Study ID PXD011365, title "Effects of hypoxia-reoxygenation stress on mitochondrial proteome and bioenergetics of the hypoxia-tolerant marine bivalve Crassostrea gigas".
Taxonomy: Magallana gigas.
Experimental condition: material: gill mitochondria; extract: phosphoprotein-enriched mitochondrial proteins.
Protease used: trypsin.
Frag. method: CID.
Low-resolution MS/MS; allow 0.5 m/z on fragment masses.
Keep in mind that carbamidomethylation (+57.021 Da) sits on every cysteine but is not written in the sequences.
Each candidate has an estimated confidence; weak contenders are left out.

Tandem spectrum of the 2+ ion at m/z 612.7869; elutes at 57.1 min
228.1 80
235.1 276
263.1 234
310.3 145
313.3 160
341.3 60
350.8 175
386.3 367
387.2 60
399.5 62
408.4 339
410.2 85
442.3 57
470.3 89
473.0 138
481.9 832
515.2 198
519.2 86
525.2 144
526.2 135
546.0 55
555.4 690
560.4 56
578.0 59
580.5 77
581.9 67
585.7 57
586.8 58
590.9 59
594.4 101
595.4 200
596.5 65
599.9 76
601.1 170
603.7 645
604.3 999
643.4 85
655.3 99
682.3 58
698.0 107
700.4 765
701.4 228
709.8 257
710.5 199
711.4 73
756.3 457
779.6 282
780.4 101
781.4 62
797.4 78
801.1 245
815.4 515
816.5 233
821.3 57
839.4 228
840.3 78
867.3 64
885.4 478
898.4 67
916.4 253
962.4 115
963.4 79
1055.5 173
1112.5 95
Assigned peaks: y3+ 386.3 | y4+ 515.2 | y5+ 643.4 | y6+ 700.4 | y6++ 350.8 | y7+ 815.4 | y7++ 408.4 | y8+ 962.4 | y8++ 481.9 | y9++ 555.4 | b2+ 263.1 | b3+ 410.2 | b4+ 525.2 | b6+ 710.5 | b7+ 839.4 | y5-H2O++ 313.3 | y7-H2O+ 797.4 | y8-H2O++ 473.0 | b7-H2O+ 821.3 | a2+ 235.1 | p-H2O++ 603.7 | y3+ iso1 387.2 | y6+ iso1 701.4 | b6+ iso1 711.4 | y7+ iso1 816.5 | b7+ iso1 840.3 | y8+ iso1 963.4
Matches: {"DFFN[Deamidated]GKEPNR": "firm"}
Chemical formula: C54H77N15O18; Calculated monoisotopic mass: 1223.5571 Da; Matched intensity: 56%; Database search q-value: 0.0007; Order not fixed by the main ion series: P8-R10